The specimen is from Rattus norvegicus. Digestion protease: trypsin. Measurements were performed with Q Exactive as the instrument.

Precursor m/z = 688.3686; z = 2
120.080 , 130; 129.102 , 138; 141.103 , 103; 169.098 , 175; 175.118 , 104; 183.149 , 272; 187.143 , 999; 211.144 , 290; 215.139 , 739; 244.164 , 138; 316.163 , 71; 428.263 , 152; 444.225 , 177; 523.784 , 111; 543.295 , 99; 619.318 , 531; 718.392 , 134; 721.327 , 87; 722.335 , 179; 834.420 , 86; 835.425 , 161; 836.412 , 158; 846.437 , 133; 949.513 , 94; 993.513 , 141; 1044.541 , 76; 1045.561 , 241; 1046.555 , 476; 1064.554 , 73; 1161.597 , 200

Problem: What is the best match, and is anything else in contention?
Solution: {"TLPAFQVPYPSR": "firm, 99%"}

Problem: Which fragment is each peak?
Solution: Imm-F = 120.080, int(PA-28) = 141.103, int(PA) = 169.098, y1 = 175.118, int(LP-28) = 183.149, a2 = 187.143, int(LP) = 211.144, b2 = 215.139, int(PAF) = 316.163, int(PAFQ) = 444.225, y9-18^2 = 523.784, int(PAFQV) = 543.295, y5 = 619.318, y6 = 718.392, y7 = 846.437, y8 = 993.513, y9-18 = 1046.555, y9 = 1064.554, y10 = 1161.597

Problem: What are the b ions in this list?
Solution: b2.

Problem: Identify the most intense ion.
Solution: It is a2 at m/z 187.143: the first 2 residues (TL), charge 1+, minus CO.

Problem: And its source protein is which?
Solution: Endoplasmic reticulum protein SC65 (P3h4, Q64375), residues 128 to 139.

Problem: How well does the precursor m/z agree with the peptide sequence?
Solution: Theoretical m/z = 688.3721, thus error = -5.0 ppm.